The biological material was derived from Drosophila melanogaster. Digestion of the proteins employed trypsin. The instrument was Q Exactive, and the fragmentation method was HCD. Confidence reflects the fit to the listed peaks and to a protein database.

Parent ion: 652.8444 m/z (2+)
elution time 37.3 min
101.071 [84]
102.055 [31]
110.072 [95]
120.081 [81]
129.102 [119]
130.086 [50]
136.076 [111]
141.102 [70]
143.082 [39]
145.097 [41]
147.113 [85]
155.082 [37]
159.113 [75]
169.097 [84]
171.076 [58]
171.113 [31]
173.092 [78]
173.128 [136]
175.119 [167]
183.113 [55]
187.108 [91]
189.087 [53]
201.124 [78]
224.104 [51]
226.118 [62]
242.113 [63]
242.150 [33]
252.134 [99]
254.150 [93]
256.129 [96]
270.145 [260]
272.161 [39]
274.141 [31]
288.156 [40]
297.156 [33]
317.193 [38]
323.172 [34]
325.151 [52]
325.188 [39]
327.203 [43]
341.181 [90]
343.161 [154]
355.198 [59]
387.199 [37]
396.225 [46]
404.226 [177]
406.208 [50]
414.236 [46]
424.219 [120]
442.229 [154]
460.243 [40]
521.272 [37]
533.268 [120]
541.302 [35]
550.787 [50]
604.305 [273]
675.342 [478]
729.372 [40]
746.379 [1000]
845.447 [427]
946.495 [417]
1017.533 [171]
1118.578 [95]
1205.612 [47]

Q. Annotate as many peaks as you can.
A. 175.119 (y1), 317.193 (y3), 404.226 (y4), 533.268 (y5), 604.305 (y6), 675.342 (y7), 746.379 (y8), 845.447 (y9), 946.495 (y10), 1017.533 (y11), 1118.578 (y12), 1205.612 (y13), 187.108 (b2), 288.156 (b3), 460.243 (b5), 387.199 (y4-NH3), 550.787 (y12-H2O++), 169.097 (b2-H2O), 270.145 (b3-H2O), 341.181 (b4-H2O), 442.229 (b5-H2O), 541.302 (b6-H2O), 159.113 (a2), 143.082 (internal-AA), 145.097 (internal-TA-CO), 155.082 (internal-TA-H2O), 171.076 (internal-ST-H2O), 171.113 (internal-VA), 173.092 (internal-TA), 173.128 (internal-TV-CO), 183.113 (internal-TV-H2O), 189.087 (internal-ST), 201.124 (internal-TV), 242.150 (internal-VAA), 254.150 (internal-ATV-H2O), 256.129 (internal-TAT-H2O), 272.161 (internal-ATV), 274.141 (internal-TAT), 343.161 (internal-AAAE), 102.055 (E immonium)

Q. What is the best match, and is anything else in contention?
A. VSTATVAAAESAAR - secure, 99%

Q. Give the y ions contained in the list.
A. y1, y3, y4, y5, y6, y7, y8, y9, y10, y11, y12 and y13.

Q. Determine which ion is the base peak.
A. m/z 746.379, ion y8, the last 8 residues (AAAESAAR), charge 1+.